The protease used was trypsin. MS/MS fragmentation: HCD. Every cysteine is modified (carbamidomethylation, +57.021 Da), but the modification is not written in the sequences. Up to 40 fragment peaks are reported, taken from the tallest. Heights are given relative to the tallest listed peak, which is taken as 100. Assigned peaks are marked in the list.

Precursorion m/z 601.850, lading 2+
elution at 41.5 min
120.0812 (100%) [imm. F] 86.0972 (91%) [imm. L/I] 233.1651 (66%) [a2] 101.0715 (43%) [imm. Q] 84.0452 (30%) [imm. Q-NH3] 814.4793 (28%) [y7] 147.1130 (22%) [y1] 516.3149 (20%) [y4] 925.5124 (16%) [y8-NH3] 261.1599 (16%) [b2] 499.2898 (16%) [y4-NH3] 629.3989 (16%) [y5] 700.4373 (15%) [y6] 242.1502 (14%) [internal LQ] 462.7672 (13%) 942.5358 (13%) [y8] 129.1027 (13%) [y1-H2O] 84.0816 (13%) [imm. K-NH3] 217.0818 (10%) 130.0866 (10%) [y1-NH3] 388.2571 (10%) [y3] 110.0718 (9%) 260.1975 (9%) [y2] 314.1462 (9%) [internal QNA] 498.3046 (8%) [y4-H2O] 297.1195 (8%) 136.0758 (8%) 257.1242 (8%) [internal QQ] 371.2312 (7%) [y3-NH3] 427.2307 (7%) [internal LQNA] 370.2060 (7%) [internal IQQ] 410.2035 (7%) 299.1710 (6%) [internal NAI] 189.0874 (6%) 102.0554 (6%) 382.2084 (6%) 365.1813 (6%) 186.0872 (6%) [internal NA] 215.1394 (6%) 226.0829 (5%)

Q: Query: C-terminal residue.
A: It is lysine (K).

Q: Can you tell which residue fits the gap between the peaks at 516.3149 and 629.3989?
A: Between the peaks lies a gap of 113.0840, matching leucine or isoleucine (L/I), for which the residue mass is 113.0841.

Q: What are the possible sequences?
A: FLQNAIQQLK (99%)

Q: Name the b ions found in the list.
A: b2.

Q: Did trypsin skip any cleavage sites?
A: None were missed.

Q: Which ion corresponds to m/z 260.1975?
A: m/z 260.1975 represents y2, namely the last 2 residues (LK), charge 1+.

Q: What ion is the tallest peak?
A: m/z 120.0812, ion imm. F, the immonium ion of phenylalanine.